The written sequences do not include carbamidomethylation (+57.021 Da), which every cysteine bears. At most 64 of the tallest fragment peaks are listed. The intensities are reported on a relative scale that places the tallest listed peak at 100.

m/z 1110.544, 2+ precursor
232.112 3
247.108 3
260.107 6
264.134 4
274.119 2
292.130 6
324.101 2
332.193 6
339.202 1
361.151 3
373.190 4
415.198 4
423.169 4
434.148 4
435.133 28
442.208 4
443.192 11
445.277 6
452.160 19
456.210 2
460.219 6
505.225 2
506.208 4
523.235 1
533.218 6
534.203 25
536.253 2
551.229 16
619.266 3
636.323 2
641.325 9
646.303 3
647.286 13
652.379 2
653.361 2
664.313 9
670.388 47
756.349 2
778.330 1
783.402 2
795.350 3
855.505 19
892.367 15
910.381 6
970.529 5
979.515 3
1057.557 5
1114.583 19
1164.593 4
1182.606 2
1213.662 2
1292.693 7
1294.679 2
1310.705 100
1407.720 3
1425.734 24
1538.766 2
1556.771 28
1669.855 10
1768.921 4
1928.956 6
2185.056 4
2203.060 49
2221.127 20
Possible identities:
* QYCVIMDPVGSDGKPQLGQK (confidence 99%)
Calculated mass: 2219.0715 Da
Share of listed intensity explained: 79%
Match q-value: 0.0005
From protein: Major vault protein (NEMVEDRAFT_v1g190506, A7SJL4)
Protein positions: 284-303
Residues the ladder does not order: Q1-Y2, G13-K14, P15-Q16, G18-K20
Assignments:
y13 1310.705
y6 670.388
y15 1556.771
b3-NH3 435.133
b4-NH3 534.203
y14 1425.734
y11 1114.583
y8 855.505
b3 452.160
b4 551.229
b7-H2O 892.367
b5-NH3 647.286
int. MDPV 443.192
y16 1669.855
b5 664.313
y13-H2O 1292.693
b7 910.381
y18 1928.956
b2 292.130
y3 332.193
b4-H2O 533.218
y4 445.277
int. CV 260.107
y9 970.529
y10 1057.557
a2 264.134
int. YCV 423.169
int. CVI 373.190
b3-H2O 434.148
y17 1768.921
y14-H2O 1407.720
int. CV-CO 232.112
b5-H2O 646.303
b6 795.350
b2-H2O 274.119
y12 1213.662
y15-H2O 1538.766
int. YC 324.101
int. PVGSD 456.210
y6-NH3 653.361
int. YCVI 536.253
a4 523.235
int. PQL 339.202
b6-NH3 778.330

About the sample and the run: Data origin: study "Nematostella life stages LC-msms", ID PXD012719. Material from Nematostella vectensis was analysed. enzyme=trypsin. The mass spectrometer used for acquisition was Q Exactive. Fragment m/z values are singly charged equivalents where a charge could be assigned, and as recorded otherwise.